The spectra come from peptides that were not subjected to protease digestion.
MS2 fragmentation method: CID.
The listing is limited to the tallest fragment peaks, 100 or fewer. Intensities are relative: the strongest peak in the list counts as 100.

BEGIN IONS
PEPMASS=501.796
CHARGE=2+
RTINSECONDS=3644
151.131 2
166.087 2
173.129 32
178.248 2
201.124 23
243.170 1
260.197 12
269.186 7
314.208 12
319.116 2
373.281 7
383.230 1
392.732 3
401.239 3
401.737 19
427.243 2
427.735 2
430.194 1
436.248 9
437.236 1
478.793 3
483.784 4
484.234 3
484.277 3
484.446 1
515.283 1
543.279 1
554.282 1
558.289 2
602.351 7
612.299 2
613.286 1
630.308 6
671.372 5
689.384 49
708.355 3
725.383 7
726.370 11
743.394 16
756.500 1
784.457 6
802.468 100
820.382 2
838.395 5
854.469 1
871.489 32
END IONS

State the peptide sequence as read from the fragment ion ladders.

The neutral mass is 1001.577 Da for the 2+ precursor at m/z 501.796.

y series, C-terminal end first, starting from the mass of water plus a proton (19.018):
y2 260.197: +241.179 = a gap that fits K + L/I (order open)
y3 373.281: +113.084 = L/I
y5 602.351: +229.070 = a gap that fits D + N (order open)
y6 689.384: +87.033 = S
y7 802.468: +113.084 = L/I
Last y -> MH+ (whole peptide): 200.12 = a gap that fits L/I + S, or T + V (order open)

b ions in order from the N-terminus, measured from a proton (1.007):
b2 201.124: +200.117 = a gap that fits L/I + S, or T + V (order open)
b3 314.208: +113.084 = L/I
b4 401.239: +87.031 = S
b5 515.283: +114.044 = N
b6 630.308: +115.025 = D
b7 743.394: +113.086 = L/I
b8 871.489: +128.095 = K
The last b ion falls 113.09 short of MH+ minus water, which corresponds to L/I

Putting the steps together: <200.117>LSNDLKL. This is not a full sequence. Each L may be isoleucine.

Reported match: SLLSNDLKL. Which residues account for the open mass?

The gap of 200.117 is SL, calculated 200.116.
Calculated mass 1001.576 Da; observed 1001.577 Da.

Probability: 99%
Interpreted peaks: 173.129 = a2+, 201.124 = b2+, 243.170 = y2-NH3+, 260.197 = y2+, 314.208 = b3+, 373.281 = y3+, 383.230 = b4-H2O+, 392.732 = y7-H2O++, 401.239 = b4+, 401.737 = y7++, 427.243 = b8-H2O++, 427.735 = b8-NH3++, 430.194 = internal-LSND, 436.248 = b8++, 515.283 = b5+, 602.351 = y5+, 612.299 = b6-H2O+, 613.286 = b6-NH3+, 630.308 = b6+, 671.372 = y6-H2O+, 689.384 = y6+, 725.383 = b7-H2O+, 726.370 = b7-NH3+, 743.394 = b7+, 784.457 = y7-H2O+, 802.468 = y7+, 854.469 = b8-NH3+, 871.489 = b8+